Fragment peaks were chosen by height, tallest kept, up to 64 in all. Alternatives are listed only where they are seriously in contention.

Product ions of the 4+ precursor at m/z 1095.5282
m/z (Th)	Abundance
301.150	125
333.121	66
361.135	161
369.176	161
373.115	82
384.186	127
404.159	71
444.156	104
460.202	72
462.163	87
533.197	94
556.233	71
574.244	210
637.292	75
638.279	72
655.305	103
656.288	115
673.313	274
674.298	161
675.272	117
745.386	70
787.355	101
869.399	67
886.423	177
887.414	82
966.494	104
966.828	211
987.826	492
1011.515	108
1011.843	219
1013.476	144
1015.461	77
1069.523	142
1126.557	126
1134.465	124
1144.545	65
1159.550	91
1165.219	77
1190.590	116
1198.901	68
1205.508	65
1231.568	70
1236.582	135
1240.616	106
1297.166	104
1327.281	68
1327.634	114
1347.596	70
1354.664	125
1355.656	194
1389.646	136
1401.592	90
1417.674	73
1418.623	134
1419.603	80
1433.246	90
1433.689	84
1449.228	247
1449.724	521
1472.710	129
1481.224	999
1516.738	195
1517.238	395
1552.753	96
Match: NVSTGDVNVEM(ox)NAAPGVDLTQLLNNM(ox)RSQYEQLAEQNRK
Reliability: strong
PTMs: oxidation on M11 and oxidation on M26 | Chemical formula: C180H296N56O67S2 | Calculated monoisotopic mass: 4378.0918 Da | Intensity explained: 58% | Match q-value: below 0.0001 | Organism: Homo sapiens | Measured neutral mass: 4378.084 Da
Peak assignments: 301.150 (b3) | 333.121 (M(ox)NA internal) | 361.135 (STGD internal) | 369.176 (PGVD internal) | 384.186 (b4-18) | 404.159 (M(ox)NAA internal) | 462.163 (EM(ox)NA internal) | 556.233 (b6-18) | 574.244 (b6) | 655.305 (b7-18) | 656.288 (b7-17) | 673.313 (b7) | 745.386 (y6) | 787.355 (b8) | 869.399 (b9-17) | 886.423 (b9) | 987.826 (y25^3+) | 1011.515 (y26^3+) | 1011.843 (y26^3+ isotope) | 1015.461 (b10) | 1069.523 (y17^2+) | 1165.219 (y30^3+) | 1240.616 (y20^2+) | 1297.166 (y21^2+) | 1347.596 (b13) | 1354.664 (y22^2+) | 1401.592 (b14-17) | 1418.623 (b14) | 1472.710 (y25-17^2+) | 1481.224 (y25^2+) | 1516.738 (y26^2+) | 1517.238 (y26^2+ isotope)

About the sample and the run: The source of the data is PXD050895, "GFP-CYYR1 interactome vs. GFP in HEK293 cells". Sample source (organism): Homo sapiens. Sample details: strain: HEK293; material: cell lysate; extract: GFP-Trap affinity pull-down. Enzyme used for proteolysis: trypsin. The measurements used Q Exactive HF-X as the mass spectrometer and HCD for fragmentation.